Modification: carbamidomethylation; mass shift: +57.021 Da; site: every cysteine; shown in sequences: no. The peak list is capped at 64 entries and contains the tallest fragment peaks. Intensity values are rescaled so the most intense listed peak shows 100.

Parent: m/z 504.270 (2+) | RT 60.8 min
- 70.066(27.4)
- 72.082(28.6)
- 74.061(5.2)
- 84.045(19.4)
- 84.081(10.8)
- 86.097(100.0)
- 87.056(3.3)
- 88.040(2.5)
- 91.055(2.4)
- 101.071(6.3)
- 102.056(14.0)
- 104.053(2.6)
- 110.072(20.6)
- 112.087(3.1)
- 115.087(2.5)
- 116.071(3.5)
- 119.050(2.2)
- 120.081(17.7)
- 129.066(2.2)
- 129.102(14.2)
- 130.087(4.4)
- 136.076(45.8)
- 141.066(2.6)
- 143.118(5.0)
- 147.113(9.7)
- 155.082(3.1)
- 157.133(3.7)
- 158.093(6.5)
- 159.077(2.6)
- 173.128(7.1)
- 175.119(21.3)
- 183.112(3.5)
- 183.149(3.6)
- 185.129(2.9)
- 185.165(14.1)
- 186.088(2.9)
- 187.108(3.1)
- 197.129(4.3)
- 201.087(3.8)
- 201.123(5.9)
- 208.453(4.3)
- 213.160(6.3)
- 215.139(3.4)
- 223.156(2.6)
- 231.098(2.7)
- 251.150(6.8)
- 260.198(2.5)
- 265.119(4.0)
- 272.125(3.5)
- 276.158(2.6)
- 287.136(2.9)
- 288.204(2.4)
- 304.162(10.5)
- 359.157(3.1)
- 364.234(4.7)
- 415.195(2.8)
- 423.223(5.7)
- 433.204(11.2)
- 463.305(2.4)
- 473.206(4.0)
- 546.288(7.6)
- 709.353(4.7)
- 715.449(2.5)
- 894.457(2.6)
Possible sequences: {"LSAEAIFEK": "firm, 99%"}
Mods: none | Monoisotopic mass: 1006.5335 Da | Backbone bonds with an ion: 5 of 8 | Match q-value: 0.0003 | Source protein: DHHA2 domain-containing protein (PRUNE1, A0ABI8A2M2) | Neutral mass: 1006.525 Da
Fragment matches: y1 at 147.113 | y2 at 276.158 | y3 at 423.223 | y8 at 894.457 | b2 at 201.123 | y1-H2O at 129.102 | y1-NH3 at 130.087 | b2-H2O at 183.112 | a2 at 173.128 | int AEA at 272.125 | int SAEA at 359.157 | imm. E-H2O at 84.045 | imm. K-NH3 at 84.081 | imm. L/I at 86.097 | imm. E at 102.056 | imm. F at 120.081

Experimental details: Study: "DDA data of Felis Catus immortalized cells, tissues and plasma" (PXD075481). Organism of origin: Felis catus. Sample details: material: brain tissue; health: healthy. The digestion used trypsin. Acquisition: HCD on Q Exactive HF.